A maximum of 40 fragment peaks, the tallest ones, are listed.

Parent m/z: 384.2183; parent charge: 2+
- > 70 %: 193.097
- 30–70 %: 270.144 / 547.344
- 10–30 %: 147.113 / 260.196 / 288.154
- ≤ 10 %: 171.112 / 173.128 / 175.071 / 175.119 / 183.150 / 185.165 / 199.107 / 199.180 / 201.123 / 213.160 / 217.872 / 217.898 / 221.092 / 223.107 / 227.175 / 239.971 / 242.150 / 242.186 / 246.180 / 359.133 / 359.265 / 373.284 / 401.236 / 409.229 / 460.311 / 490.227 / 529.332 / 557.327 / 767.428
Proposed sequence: GYSSLLK
Estimated probability: 0.99
Runners-up: none
PTMs: none | Chemical formula: C35H58N8O11 | Calculated monoisotopic mass: 766.4225 Da | Backbone bonds with an ion: 5 of 6 | Protein match: Probable ATP-dependent RNA helicase DDX5 (DDX5, P17844) | Precursor neutral mass: 766.422 Da
Assigned peaks: 193.097: a2; 547.344: y5; 270.144: internal-SSL-H2O; 147.113: y1; 260.196: y2; 288.154: internal-SSL; 221.092: b2; 460.311: y4; 373.284: y3; 529.332: y5-H2O; 201.123: internal-SL; 767.428: precursor; 242.186: y2-H2O; 401.236: internal-SSLL; 199.180: internal-LL-CO; 175.071: internal-SS; 227.175: internal-LL; 173.128: internal-SL-CO; 490.227: b5-H2O

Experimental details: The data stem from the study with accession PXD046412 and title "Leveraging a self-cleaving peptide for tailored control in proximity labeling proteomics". The sample analysed here came from Homo sapiens. The sample: material: cells; extract: streptavidin pull-down of biotinylated proteins. The digestion used trypsin. Note that the instrument was Q Exactive HF. Fragment peaks have been charge-reduced to 1+ wherever their charge could be determined.